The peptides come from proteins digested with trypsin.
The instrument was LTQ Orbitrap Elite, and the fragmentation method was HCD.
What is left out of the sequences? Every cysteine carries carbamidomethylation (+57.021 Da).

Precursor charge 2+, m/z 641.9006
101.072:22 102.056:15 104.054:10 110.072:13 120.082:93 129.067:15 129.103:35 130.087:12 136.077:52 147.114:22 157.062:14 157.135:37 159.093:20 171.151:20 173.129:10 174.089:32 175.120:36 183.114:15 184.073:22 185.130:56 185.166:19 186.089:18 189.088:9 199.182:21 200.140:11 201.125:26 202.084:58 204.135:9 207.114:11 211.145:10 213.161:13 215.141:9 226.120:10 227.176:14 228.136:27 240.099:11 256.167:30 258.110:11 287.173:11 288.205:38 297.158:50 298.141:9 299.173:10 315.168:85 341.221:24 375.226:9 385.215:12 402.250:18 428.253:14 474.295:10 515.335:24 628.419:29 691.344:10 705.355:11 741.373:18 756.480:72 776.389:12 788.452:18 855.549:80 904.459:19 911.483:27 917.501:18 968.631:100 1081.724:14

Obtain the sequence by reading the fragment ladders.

The 2+ precursor at m/z 641.9006 corresponds to a neutral mass of 1281.787 Da.

y series, C-terminal end first, starting from the mass of water plus a proton (19.018):
y1 175.120: +156.102 = R
y2 288.205: +113.085 = L/I
y3 402.250: +114.045 = N
y4 515.335: +113.085 = L/I
y5 628.419: +113.084 = L/I
y6 756.480: +128.061 = Q
y7 855.549: +99.069 = V
y8 968.631: +113.082 = L/I
y9 1081.724: +113.093 = L/I
Interval from the last y ion to the full peptide (MH+): 201.07 = a mass that would fit N + S

In the b series, reading runs from the N-terminus and begins at a proton (1.007):
b2 202.084: +201.077 = a mass that would fit N + S
b3 315.168: +113.084 = L/I
b4 428.253: +113.085 = L/I

What the steps support is <201.077>LLVQLLNLR; they leave the rest open. Read L as L or I.

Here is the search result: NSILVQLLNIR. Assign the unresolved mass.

201.077 = NS (calculated 201.075)
Its calculated mass is 1281.777 Da, and the precursor gives 1281.787.

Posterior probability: 0.99
Identified fragments:
imm. Q 101.072
int. SI-CO 173.129
a2 174.089
y1 175.120
int. SI-H2O 183.114
b2-H2O 184.073
int. LV-CO 185.166
int. IL-CO 199.182
int. VQ-CO 200.140
int. SI 201.125
b2 202.084
int. LV 213.161
int. IL 227.176
int. VQ 228.136
a3 287.173
y2 288.205
b3-H2O 297.158
b3-NH3 298.141
b3 315.168
int. LVQ 341.221
y3 402.250
b4 428.253
y4 515.335
y5 628.419
y6 756.480
y7 855.549
y8 968.631
y9 1081.724